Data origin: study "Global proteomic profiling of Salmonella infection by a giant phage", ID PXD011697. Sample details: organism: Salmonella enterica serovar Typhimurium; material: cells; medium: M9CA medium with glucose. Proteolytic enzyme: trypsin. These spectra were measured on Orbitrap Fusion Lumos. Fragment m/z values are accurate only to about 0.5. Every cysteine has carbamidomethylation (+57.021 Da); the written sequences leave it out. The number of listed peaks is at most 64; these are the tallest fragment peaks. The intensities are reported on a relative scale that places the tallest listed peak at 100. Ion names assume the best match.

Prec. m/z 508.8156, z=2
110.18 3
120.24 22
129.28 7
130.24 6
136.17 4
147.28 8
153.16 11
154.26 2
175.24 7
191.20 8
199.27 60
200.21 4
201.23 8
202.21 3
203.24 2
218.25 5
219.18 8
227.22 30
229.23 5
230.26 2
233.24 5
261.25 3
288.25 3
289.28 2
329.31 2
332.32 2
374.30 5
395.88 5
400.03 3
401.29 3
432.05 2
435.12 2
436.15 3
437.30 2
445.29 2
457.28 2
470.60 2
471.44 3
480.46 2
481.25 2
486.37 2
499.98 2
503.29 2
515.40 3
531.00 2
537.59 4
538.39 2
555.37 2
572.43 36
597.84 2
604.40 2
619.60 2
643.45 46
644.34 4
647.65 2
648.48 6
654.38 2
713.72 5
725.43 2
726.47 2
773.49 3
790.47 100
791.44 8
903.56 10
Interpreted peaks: 120.24 = imm F, 175.24 = y1, 199.27 = a2, 227.22 = b2, 288.25 = y2, 374.30 = b3, 395.88 = y7^2+, 401.29 = y3, 445.29 = b4, 515.40 = y4, 555.37 = y5-NH3, 572.43 = y5, 643.45 = y6, 644.34 = y6 iso1, 773.49 = y7-NH3, 790.47 = y7, 791.44 = y7 iso1, 903.56 = y8
Proposed sequence: LLFAGNLIR
Posterior probability: 99%
Modifications: none; Molecular formula: C48H81N13O11; Calculated mass: 1015.6179 Da; Precursor mass error: -1.2 ppm; Matched intensity: 69%; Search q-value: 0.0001